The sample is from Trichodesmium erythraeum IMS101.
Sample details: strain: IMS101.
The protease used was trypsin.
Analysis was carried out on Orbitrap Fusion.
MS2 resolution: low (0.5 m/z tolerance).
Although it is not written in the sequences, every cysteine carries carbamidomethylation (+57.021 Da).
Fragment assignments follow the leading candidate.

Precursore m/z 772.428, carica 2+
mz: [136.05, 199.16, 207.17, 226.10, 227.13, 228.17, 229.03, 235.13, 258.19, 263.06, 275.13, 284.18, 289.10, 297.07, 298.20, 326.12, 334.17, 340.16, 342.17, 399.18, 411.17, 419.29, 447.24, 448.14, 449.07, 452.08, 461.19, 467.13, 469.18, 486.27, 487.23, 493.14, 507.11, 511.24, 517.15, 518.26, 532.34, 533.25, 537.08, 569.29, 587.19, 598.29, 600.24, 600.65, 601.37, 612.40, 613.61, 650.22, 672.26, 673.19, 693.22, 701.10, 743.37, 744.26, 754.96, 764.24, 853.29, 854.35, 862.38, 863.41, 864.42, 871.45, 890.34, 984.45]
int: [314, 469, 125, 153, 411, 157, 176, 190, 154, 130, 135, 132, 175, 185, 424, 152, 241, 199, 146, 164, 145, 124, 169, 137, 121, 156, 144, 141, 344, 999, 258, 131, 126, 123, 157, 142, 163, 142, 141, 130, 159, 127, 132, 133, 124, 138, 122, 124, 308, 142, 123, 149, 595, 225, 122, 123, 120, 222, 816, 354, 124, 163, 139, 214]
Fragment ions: 486.27 -> y4, 743.37 -> y7, 199.16 -> a2, 298.20 -> b3, 227.13 -> b2, 469.18 -> y4-NH3, 136.05 -> Y immonium, 672.26 -> y6, 487.23 -> y4 iso1, 744.26 -> y7 iso1, 854.35 -> y8-NH3, 984.45 -> y9, 532.34 -> a5, 871.45 -> y8, 461.19 -> b4, 673.19 -> y6 iso1, 275.13 -> y2, 598.29 -> y5-NH3
Peptide: LIAYVIQAGEPNQK
How sure: 99%
Mods: none | Molecular formula: C70H114N18O21 | Bond coverage: 9 of 13 | Organism: Trichodesmium erythraeum | Measured neutral mass: 1542.841 Da | Order not fixed by the main ion series: G9-E10, P11-N12, Q13-K14